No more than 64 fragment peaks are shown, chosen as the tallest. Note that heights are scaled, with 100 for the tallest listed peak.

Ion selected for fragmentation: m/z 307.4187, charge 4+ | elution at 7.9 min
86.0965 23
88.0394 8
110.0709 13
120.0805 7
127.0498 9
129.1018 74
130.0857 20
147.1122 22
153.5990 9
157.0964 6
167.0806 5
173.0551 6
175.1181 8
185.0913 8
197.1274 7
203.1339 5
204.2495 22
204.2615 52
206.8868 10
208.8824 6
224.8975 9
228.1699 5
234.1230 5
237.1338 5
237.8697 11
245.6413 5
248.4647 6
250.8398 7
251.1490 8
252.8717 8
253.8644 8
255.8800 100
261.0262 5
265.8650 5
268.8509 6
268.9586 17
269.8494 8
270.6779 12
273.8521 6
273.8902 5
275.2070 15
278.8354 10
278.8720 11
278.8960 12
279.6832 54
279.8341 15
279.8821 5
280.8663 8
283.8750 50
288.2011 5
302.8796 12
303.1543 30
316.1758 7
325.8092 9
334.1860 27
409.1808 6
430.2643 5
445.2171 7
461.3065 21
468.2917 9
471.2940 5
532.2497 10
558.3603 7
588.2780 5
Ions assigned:
  147.1122 y1 +K
  275.2070 y2 +K
  461.3065 y4 +SV
  558.3603 y5 +P
  279.6832 y5++
  129.1018 y1-H2O
  130.0857 y1-NH3
  270.6779 y5-H2O++
  197.1274 b2-CH4SO
  334.1860 b3-CH4SO
  409.1808 internal HVGD
  86.0965 imm. L/I
  88.0394 imm. D
  110.0709 imm. H
Candidates:
1. M(+15.99)LHVGDPSVKK (90%)
Modified residues: oxidation on M1
Mass error: -2.6 ppm
Bonds covered: 4 of 10
Source protein: Plakophilin-2 (Pkp2, Q9CQ73)
Organism: Mus musculus
Precursor neutral mass: 1225.646 Da
Order not shown by the fragments: M1-D6, S8-V9

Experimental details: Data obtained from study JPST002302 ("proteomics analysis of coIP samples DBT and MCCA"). Organism(s): Mus musculus. Recorded for this sample: genotype: wild type; treatment: anti-MCCA antibody pull-down. The protease here was trypsin. Instrument: Q Exactive (fragmentation by HCD).